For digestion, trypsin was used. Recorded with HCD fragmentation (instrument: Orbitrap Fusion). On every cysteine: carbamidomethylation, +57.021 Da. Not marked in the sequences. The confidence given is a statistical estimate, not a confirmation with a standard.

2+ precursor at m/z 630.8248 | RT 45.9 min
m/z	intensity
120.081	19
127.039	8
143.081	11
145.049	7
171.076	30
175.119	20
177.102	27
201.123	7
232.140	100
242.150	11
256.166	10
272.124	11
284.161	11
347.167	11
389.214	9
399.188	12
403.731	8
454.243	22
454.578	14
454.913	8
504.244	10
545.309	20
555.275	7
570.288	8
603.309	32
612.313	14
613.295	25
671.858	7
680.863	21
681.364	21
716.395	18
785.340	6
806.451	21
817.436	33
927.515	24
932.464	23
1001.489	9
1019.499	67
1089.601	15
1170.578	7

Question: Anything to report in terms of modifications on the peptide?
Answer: No reportable modification.

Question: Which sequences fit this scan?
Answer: GAISDTIVDVDR, probability 0.99

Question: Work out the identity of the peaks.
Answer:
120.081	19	?
127.039	8	?
143.081	11	?
145.049	7	?
171.076	30	?
175.119	20	y1
177.102	27	?
201.123	7	?
232.140	100	?
242.150	11	b3
256.166	10	?
272.124	11	?
284.161	11	?
347.167	11	?
389.214	9	y3
399.188	12	?
403.731	8	?
454.243	22	?
454.578	14	?
454.913	8	?
504.244	10	y4
545.309	20	?
555.275	7	?
570.288	8	?
603.309	32	y5
612.313	14	?
613.295	25	?
671.858	7	?
680.863	21	?
681.364	21	?
716.395	18	y6
785.340	6	?
806.451	21	?
817.436	33	y7
927.515	24	?
932.464	23	y8
1001.489	9	y9-H2O
1019.499	67	y9
1089.601	15	?
1170.578	7	?

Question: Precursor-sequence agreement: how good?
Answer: The error is -0.6 ppm, given a calculated m/z of 630.8251.

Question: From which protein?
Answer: Dehydrogenase/reductase SDR family member 7B (Dhrs7b, Q5RJY4), residues 149 to 160.

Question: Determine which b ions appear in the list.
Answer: b3.